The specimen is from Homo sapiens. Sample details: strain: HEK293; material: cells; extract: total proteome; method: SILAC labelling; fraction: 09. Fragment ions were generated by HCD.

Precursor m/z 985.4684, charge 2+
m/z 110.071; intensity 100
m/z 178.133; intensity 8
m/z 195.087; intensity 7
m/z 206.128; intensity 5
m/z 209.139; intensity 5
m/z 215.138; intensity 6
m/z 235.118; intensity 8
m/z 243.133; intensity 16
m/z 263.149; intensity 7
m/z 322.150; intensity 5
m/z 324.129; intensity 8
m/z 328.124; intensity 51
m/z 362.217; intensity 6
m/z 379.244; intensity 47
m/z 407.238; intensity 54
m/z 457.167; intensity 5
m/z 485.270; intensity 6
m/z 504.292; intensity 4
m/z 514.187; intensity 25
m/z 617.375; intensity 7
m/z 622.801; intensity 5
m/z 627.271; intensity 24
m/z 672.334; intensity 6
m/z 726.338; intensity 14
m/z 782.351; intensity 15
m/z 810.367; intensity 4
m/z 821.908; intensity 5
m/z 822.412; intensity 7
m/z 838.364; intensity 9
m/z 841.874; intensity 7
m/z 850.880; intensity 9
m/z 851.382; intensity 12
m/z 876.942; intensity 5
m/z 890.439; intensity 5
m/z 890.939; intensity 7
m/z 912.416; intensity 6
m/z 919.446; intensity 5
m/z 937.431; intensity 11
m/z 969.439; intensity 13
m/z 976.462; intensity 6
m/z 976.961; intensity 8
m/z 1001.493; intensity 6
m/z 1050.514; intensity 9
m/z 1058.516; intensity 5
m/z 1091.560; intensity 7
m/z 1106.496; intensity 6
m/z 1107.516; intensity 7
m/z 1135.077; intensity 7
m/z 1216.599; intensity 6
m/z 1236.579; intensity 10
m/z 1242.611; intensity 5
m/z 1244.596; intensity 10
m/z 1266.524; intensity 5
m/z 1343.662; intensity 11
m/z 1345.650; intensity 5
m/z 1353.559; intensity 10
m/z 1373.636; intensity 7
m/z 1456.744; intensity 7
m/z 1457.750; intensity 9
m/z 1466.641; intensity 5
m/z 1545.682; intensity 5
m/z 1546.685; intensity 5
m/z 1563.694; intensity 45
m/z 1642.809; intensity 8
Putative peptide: LGVHPLSC[+57.0215]HGWVLGEHGD (prob. 0.99)
Elemental formula: C87H128N26O25S | Cleavages seen: 14 of 17 | Protein match: L-lactate dehydrogenase A chain (LDHA, P00338) | Residues: 178-195 | Protein's organism: Homo sapiens | Measured neutral mass: 1968.922 Da | Order taken from the database: L1-V3, G17-D18
Fragment matches: imm H (110.071), int. HG (195.087), int. HP (235.118), int. GEH (324.129), y3 (328.124), a4 (379.244), b4 (407.238), y4 (457.167), b5 (504.292), y5 (514.187), b6 (617.375), b11 2+ (622.801), y6 (627.271), b12 2+ (672.334), y7 (726.338), y14 2+ (782.351), b15 2+ (821.908), b15 2+ isotope (822.412), y15-H2O 2+ (841.874), y15 2+ (850.880), y15 2+ isotope (851.382), b16 2+ (890.439), b16 2+ isotope (890.939), y8 (912.416), y9 (969.439), parent-H2O 2+ (976.462), parent-NH3 2+ (976.961), b9 (1001.493), b10 (1058.516), y10 (1106.496), a11 (1216.599), b11 (1244.596), y11 (1266.524), b12 (1343.662), y12 (1353.559), b13 (1456.744), b13 isotope (1457.750), y13 (1466.641), y14-H2O (1545.682), y14-H2O isotope (1546.685), y14 (1563.694), b15 (1642.809)